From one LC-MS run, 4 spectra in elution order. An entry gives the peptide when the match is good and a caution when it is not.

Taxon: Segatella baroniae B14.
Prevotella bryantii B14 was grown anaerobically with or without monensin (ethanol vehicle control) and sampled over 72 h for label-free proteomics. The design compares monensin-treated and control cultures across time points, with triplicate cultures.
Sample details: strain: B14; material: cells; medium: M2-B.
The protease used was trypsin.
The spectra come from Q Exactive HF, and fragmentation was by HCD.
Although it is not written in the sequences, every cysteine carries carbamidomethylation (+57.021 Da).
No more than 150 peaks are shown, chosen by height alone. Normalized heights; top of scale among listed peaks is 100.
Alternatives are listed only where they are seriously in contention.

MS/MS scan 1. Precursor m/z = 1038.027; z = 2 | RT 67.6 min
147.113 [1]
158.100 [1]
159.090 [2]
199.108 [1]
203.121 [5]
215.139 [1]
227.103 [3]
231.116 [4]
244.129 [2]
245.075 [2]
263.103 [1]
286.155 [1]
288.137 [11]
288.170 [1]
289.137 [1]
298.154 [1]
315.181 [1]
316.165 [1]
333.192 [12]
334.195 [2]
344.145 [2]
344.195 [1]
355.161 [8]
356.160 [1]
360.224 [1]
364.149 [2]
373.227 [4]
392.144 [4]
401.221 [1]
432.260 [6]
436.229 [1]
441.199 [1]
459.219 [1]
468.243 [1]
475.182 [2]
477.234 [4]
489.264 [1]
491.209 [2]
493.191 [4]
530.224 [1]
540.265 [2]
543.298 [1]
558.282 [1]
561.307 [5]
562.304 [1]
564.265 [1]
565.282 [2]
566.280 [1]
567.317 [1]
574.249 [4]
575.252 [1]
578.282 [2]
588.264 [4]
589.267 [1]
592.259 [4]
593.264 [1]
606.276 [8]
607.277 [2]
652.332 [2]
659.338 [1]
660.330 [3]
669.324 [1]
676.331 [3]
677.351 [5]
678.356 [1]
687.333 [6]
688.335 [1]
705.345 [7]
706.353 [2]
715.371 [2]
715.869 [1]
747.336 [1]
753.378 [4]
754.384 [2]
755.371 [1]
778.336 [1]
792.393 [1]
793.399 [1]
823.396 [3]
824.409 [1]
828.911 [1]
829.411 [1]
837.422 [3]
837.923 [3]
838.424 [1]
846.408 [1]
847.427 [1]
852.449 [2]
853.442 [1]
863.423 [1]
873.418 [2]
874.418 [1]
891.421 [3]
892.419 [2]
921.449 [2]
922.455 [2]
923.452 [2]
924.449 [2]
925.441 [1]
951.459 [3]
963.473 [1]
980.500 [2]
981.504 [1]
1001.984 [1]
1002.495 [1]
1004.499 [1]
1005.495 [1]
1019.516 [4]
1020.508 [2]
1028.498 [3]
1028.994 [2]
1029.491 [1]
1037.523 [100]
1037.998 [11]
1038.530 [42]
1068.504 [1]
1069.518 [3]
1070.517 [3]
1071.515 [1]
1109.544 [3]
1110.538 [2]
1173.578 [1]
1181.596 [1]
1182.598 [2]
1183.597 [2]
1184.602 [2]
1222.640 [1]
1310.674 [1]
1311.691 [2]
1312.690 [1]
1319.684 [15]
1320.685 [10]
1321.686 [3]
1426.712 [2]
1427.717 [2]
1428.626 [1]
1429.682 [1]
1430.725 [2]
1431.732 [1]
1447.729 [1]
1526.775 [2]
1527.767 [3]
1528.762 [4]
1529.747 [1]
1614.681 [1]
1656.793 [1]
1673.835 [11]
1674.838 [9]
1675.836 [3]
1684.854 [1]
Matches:
* MVGLPEQPIEQVTYENVK isolated at M+1	0.99
Marked peaks:
147.11	y1+
203.12	a2+
231.12	b2+
288.14	b3+
355.16	internal PEQ
356.16	internal PEQ 13C
360.22	y3+
373.23	a4+
401.22	b4+
468.24	internal LPEQ
489.26	y4+
567.32	internal PIEQV
652.33	y5+
715.37	y12-H2O++
715.87	y12-H2O++ 13C
753.38	y6+
754.38	y6+ 13C
755.37	b7+
828.91	y14-NH3++
829.41	y14-NH3++ 13C
837.42	y14++
837.92	y14++ 13C
838.42	y14++ 13C2
852.45	y7+
963.47	y8-NH3+
980.50	y8+
981.50	y8+ 13C
1037.52	parent++
1109.54	y9+
1110.54	y9+ 13C
1222.64	y10+
1319.68	y11+
1320.69	y11+ 13C
1321.69	y11+ 13C2
1430.73	y12-NH3+
1431.73	y12-NH3+ 13C
1447.73	y12+
1656.79	y14-NH3+
1673.84	y14+
1674.84	y14+ 13C
1675.84	y14+ 13C2

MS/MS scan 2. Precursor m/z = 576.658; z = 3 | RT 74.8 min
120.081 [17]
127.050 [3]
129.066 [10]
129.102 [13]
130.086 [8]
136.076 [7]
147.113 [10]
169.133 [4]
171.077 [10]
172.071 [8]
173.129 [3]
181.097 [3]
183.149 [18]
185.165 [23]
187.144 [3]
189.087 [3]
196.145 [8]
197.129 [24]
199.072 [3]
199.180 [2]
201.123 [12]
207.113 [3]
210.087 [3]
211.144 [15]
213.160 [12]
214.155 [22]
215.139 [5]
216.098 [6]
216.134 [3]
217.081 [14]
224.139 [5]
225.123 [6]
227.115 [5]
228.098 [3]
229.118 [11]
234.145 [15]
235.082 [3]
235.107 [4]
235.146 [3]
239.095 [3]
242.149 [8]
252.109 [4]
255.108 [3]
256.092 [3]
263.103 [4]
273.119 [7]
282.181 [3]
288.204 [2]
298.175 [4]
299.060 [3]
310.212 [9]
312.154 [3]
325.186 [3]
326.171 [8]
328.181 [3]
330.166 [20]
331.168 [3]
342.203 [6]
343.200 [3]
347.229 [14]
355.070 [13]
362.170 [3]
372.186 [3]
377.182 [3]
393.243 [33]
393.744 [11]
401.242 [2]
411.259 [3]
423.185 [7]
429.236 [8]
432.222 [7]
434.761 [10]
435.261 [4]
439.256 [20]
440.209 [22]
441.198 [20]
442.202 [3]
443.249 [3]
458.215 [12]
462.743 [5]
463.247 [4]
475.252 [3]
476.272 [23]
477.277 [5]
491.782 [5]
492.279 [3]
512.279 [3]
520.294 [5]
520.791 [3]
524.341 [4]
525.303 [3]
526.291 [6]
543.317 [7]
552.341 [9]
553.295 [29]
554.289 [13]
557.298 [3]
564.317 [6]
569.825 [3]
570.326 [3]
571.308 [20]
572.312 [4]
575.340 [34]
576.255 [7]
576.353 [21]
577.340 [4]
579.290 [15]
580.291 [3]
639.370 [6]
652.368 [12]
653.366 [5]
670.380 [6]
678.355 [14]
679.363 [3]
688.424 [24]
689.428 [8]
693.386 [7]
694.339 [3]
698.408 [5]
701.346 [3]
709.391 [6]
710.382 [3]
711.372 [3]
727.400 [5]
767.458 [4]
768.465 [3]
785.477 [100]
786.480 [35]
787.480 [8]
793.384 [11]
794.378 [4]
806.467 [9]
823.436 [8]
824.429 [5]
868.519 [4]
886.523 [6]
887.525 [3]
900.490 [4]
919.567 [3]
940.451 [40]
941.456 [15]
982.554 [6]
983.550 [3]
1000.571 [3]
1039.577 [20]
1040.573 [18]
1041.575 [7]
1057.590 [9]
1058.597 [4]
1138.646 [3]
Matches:
* QITDLVGNTPLVELSK isolated at M+1	0.99
Marked peaks:
129.10	y1-H2O+
130.09	y1-NH3+
147.11	y1+
172.07	internal GN
173.13	internal LS-CO
183.15	internal PL-CO
185.17	internal LV-CO
187.14	internal IT-CO
189.09	internal TD-CO
197.13	internal IT-H2O
199.07	internal TD-H2O
201.12	internal LS
211.14	internal PL
213.16	internal LV
214.16	a2+
215.14	internal IT
216.10	internal NT
216.13	y2-H2O+
217.08	internal TD
224.14	b2-H2O+
225.12	b2-NH3+
229.12	internal DL
234.15	y2+
235.15	y2+ 13C
242.15	b2+
255.11	internal GNT-H2O
273.12	internal GNT
310.21	internal PLV
312.15	internal ITD-H2O
325.19	b3-H2O+
326.17	b3-NH3+
330.17	internal ITD
331.17	internal ITD 13C
342.20	internal LVE
343.20	b3+
347.23	y3+
372.19	internal VGNT
393.24	y7++
393.74	y7++ 13C
411.26	internal TPLV
429.24	internal TDLV
434.76	y8-H2O++
435.26	y8-H2O++ 13C
439.26	internal PLVE
441.20	b4-NH3+
442.20	b4-NH3+ 13C
443.25	internal ITDL
476.27	y4+
477.28	y4+ 13C
491.78	y9-H2O++
492.28	y9-H2O++ 13C
520.29	y10-H2O++
520.79	y10-H2O++ 13C
543.32	a5+
552.34	internal PLVEL
553.30	b5-H2O+
569.83	y11-H2O++
570.33	y11-H2O++ 13C
571.31	b5+
572.31	b5+ 13C
639.37	internal PLVELS
652.37	b6-H2O+
653.37	b6-H2O+ 13C
670.38	b6+
688.42	y6+
689.43	y6+ 13C
709.39	b7-H2O+
727.40	b7+
785.48	y7+
786.48	y7+ 13C
787.48	y7+ 13C2
823.44	b8-H2O+
868.52	y8-H2O+
886.52	y8+
887.53	y8+ 13C
982.55	y9-H2O+
983.55	y9-H2O+ 13C
1000.57	y9+
1039.58	y10-H2O+
1040.57	y10-H2O+ 13C
1041.58	y10-H2O+ 13C2
1057.59	y10+
1058.60	y10+ 13C
1138.65	y11-H2O+

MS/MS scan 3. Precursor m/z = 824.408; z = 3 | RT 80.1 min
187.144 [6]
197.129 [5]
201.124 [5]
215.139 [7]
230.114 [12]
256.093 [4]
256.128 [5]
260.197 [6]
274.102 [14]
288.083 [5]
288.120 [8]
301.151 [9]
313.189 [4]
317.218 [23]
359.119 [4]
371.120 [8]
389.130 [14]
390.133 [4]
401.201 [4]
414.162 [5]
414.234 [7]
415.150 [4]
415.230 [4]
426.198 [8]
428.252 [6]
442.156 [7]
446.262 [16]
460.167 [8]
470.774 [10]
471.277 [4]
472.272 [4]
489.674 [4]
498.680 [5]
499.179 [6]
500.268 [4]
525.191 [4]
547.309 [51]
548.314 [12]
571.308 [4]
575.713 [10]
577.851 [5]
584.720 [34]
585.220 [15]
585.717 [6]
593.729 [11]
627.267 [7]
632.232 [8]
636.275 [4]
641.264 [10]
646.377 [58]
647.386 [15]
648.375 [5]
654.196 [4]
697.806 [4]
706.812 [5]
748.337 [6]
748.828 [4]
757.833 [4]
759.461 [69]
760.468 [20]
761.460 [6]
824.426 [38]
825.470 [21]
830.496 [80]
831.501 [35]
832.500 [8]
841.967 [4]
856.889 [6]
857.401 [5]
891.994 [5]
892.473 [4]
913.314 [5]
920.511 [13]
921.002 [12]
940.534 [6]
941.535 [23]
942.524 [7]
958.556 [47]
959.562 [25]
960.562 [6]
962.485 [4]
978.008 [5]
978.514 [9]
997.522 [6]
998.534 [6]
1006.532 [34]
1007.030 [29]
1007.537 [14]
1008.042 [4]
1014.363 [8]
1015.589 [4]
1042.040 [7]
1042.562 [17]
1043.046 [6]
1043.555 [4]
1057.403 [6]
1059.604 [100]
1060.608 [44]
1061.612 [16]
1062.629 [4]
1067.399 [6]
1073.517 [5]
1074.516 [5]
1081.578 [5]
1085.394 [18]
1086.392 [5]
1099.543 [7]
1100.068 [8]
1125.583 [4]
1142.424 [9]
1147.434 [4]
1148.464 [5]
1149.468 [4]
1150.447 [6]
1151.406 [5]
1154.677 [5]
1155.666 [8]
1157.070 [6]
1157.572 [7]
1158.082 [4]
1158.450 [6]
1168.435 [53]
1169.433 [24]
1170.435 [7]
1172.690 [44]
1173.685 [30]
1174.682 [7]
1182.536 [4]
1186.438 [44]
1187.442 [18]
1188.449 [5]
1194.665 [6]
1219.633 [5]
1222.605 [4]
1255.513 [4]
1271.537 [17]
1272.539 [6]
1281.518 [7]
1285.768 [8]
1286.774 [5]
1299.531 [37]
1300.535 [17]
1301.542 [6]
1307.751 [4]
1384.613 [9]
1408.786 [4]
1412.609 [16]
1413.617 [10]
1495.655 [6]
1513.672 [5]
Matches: unidentified

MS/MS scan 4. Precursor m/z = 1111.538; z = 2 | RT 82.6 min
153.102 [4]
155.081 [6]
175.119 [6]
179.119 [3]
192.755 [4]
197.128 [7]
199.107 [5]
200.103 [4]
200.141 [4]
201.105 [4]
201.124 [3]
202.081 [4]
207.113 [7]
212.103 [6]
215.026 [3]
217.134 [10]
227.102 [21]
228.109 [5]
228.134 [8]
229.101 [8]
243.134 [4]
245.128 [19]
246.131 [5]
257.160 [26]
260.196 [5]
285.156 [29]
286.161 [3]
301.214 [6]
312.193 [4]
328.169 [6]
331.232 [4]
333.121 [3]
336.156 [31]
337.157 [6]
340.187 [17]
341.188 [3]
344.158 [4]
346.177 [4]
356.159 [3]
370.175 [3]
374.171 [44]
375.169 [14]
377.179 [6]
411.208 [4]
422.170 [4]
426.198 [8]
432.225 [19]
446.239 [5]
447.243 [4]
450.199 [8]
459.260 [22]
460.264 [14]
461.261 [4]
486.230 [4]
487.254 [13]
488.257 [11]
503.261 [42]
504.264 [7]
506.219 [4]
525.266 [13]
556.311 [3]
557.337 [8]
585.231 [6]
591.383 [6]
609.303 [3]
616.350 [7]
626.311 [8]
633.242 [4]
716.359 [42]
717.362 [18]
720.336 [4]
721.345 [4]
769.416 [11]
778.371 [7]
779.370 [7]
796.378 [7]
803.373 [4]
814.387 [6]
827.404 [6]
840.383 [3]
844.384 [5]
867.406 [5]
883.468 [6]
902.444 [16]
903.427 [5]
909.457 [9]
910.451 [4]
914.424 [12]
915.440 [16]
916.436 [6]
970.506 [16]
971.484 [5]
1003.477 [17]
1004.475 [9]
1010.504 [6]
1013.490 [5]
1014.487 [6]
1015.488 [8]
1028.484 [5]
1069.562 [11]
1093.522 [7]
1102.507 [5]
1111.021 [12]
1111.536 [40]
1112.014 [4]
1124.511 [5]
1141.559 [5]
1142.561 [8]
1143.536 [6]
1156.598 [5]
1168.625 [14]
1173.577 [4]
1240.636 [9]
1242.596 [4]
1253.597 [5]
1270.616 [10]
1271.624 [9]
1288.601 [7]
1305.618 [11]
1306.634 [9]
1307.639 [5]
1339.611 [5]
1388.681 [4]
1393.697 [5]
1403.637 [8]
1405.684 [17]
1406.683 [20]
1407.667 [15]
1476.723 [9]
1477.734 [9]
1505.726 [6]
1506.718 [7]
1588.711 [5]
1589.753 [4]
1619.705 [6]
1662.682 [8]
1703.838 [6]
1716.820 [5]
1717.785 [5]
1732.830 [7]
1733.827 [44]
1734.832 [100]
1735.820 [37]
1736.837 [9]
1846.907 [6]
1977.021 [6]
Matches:
* FPEIPMVTYQ(deam)VSGEYSMLK isolated at M+2	0.85
* other	0.15
Marked peaks:
217.13	a2+
245.13	b2+
246.13	b2+ 13C
260.20	y2+
328.17	internal PMV
340.19	internal PEI
341.19	internal PEI 13C
346.18	a3+
356.16	b3-H2O+
374.17	b3+
459.26	a4+
460.26	a4+ 13C
487.25	b4+
827.40	y7+
867.41	y15++
914.42	y8+
915.44	y16-NH3++
1013.49	y9+
1014.49	y9+ 13C
1015.49	y9+ 13C2
1028.48	y18-NH3++
1124.51	y10-H2O+
1142.56	y10+
1288.60	y11-NH3+
1305.62	y11+
1393.70	b12+
1505.73	y13+
1506.72	y13+ 13C
1619.71	y14-NH3+
1716.82	y15-NH3+
1733.83	y15+
1734.83	y15+ 13C
1846.91	y16+